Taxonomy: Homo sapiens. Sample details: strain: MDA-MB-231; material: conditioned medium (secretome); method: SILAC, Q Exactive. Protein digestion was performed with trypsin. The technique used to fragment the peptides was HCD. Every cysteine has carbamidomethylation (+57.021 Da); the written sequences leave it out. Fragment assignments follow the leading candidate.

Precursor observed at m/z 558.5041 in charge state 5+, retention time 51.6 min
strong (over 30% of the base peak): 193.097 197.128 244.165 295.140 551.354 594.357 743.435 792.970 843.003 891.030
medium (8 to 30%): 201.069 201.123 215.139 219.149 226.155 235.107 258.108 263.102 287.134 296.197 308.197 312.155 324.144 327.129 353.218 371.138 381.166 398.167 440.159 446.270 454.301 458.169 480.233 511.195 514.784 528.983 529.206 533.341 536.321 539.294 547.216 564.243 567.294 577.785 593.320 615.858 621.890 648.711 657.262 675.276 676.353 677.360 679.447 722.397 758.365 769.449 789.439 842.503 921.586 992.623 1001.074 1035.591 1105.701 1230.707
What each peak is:
ion	m/z
y2+	244.165
y4+	454.301
y5+	551.354
y6+	679.447
y8+	921.586
y9+	992.623
y10+	1105.701
y11++	621.890
y13++	743.435
y14++	792.970
y14+++	528.983
y15++	842.503
y16++	891.030
y16+++	594.357
y17+++	648.711
y18++	1001.074
b3+	258.108
b6+	547.216
b7+	675.276
y2-H2O+	226.155
b4-H2O+	371.138
b5-H2O+	458.169
b6-H2O+	529.206
b7-H2O+	657.262
int(PV)	197.128
int(SAQ)	287.134
int(PVV)	296.197
int(PPL)	308.197
int(WH)	324.144
int(PVVG)	353.218
int(GWH)	381.166
int(VGWH)	480.233
int(PVVGW)	539.294
int(PVVGWH)	676.353
y15++ isotope	843.003
Peptide call: EGAMSAQLGYPVVGWHIANKKPPLPK, probability 0.99
Modified residues: none
Calculated monoisotopic mass: 2787.4894 Da
Precursor error: -1.9 ppm
Bonds covered: 17 of 25
Measured neutral mass: 2787.484 Da
Order taken from the database: E1-A3, M4-A6, G14-W15, N19-K20, P23-L24, P25-K26